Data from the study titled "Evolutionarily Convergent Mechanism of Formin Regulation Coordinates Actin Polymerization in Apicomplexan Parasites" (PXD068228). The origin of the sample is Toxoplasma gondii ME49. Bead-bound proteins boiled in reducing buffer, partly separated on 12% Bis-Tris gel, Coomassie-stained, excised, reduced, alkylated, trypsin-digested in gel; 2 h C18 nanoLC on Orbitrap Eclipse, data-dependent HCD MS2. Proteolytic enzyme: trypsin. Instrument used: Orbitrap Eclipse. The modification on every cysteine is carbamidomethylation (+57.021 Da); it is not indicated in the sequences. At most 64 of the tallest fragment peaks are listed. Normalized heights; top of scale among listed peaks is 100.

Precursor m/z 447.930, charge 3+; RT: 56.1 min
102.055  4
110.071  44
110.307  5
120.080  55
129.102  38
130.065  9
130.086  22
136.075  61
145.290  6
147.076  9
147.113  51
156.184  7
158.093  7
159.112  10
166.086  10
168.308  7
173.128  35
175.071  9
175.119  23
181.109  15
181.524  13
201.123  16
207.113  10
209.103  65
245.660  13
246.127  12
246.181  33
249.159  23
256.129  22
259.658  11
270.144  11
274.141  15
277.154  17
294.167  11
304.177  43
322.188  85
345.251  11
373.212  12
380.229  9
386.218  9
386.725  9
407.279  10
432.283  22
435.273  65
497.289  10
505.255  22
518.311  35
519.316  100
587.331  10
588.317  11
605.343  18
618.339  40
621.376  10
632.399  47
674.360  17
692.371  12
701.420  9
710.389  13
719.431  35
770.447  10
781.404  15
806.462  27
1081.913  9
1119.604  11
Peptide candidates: {"HALLTSSLSSVVK": 0.99}
PTMs: none; Theoretical neutral mass: 1340.7664 Da; Explained intensity: 65%; Cleavages seen: 11 of 12; Species: Toxoplasma gondii; Stretches of unproven order: H1-A2
Matched peaks:
imm H	110.071
y1-18	129.102
y1-17	130.086
SS-28 internal	147.076
y1	147.113
y3^2	173.128
SS internal	175.071
a2	181.109
SL internal	201.123
b2	209.103
y2	246.181
SSV-18 internal	256.129
b5-18^2	259.658
SSV internal	274.141
b3-18	304.177
b3	322.188
y3	345.251
SSVV internal	373.212
a4	407.279
y4	432.283
b4	435.273
b5-18	518.311
y5	519.316
b6-18	605.343
y6	632.399
b7-18	692.371
y7-18	701.420
b7	710.389
y7	719.431
y8	806.462